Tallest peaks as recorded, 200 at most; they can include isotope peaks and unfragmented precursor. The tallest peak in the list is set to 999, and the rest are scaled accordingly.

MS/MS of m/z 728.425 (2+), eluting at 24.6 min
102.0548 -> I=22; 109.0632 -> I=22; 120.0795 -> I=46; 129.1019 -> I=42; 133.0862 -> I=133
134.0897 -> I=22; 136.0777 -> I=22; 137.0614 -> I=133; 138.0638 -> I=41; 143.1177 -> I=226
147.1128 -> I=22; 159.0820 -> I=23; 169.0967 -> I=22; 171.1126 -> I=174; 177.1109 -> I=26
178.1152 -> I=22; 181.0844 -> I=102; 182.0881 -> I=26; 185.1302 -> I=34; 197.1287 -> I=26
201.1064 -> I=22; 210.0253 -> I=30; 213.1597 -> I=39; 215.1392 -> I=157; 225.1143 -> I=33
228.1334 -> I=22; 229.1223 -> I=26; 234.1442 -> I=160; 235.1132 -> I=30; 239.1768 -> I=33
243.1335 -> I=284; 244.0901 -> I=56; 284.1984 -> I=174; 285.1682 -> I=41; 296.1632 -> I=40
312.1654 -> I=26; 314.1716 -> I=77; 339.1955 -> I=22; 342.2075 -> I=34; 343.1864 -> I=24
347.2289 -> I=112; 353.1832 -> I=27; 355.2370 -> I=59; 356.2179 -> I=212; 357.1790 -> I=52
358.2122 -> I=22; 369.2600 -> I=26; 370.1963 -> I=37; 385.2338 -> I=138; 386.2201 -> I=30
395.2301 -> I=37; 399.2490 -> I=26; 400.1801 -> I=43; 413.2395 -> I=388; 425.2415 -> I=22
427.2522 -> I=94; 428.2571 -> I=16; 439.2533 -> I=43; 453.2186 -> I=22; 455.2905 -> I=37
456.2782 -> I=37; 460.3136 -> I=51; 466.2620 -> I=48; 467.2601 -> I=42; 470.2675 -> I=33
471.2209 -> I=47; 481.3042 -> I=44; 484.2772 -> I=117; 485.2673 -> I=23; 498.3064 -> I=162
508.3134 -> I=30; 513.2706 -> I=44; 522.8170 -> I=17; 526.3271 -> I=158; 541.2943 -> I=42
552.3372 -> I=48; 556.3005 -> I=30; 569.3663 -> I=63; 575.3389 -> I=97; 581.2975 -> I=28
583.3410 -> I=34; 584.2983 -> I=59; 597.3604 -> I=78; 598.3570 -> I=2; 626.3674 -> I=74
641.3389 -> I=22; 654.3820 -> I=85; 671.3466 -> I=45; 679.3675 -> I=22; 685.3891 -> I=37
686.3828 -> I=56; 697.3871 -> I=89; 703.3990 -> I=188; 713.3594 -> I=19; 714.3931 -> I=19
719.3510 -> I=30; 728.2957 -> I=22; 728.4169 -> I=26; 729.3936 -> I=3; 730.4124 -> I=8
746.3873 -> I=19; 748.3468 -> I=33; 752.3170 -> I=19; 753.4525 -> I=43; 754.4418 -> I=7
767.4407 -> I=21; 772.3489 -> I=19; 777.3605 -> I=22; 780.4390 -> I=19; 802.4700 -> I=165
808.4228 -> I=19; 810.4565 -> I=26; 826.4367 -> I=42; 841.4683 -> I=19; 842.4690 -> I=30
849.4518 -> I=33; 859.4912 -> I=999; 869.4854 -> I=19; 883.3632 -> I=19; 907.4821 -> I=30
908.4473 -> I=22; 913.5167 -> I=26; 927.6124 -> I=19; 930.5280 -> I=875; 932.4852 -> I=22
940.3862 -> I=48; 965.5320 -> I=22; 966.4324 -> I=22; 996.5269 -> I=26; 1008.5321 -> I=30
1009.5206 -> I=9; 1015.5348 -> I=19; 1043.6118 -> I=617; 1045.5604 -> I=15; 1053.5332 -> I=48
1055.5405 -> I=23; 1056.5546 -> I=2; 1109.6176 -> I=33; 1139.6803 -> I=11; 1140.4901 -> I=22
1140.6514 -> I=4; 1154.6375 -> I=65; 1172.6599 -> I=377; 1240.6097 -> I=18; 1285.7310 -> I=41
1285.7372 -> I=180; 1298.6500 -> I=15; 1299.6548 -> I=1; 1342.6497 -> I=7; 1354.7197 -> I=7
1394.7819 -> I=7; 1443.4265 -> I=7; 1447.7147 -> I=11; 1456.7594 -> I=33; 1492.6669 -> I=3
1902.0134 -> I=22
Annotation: 102.0548 = immonium E; 129.1019 = y1-H2O; 143.1177 = a2; 147.1128 = y1; 171.1126 = b2; 185.1302 = internal LA; 213.1597 = internal VL; 215.1392 = internal LE-CO; 228.1334 = internal VQ; 234.1442 = y2; 243.1335 = internal LE; 284.1984 = b3; 296.1632 = internal ELA-H2O; 314.1716 = internal ELA; 347.2289 = y3; 356.2179 = internal LEL; 357.1790 = internal QDI; 395.2301 = b4-H2O; 400.1801 = internal GVQD; 413.2395 = b4; 427.2522 = internal LELA; 428.2571 = internal LELA+i; 460.3136 = y4; 508.3134 = b5-H2O; 526.3271 = b5; 569.3663 = a6; 575.3389 = y5; 597.3604 = b6; 654.3820 = b7; 685.3891 = y6-H2O; 703.3990 = y6; 753.4525 = b8; 802.4700 = y7; 841.4683 = y8-H2O; 842.4690 = y8-NH3; 859.4912 = y8; 930.5280 = y9; 996.5269 = b10; 1043.6118 = y10; 1109.6176 = b11; 1154.6375 = y11-H2O; 1172.6599 = y11; 1285.7372 = y12
Interpretation: AVLELAGVQDILSK
Assignment confidence: 0.99
Molecular formula: C65H114N16O21
Calculated mass: 1454.8344 Da
Bond coverage: 12 of 13
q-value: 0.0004
From protein: Small ribosomal subunit protein uS5 (rpsE, Q6HPP1)
Residues: 113-126
Organism: Bacillus thuringiensis
Precursor neutral mass: 1454.835 Da

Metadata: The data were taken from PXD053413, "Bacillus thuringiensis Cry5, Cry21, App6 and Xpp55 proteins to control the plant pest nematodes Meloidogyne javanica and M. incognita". Organism of origin: Bacillus thuringiensis. The digestion used trypsin. The mass spectrometer used for acquisition was TripleTOF 6600.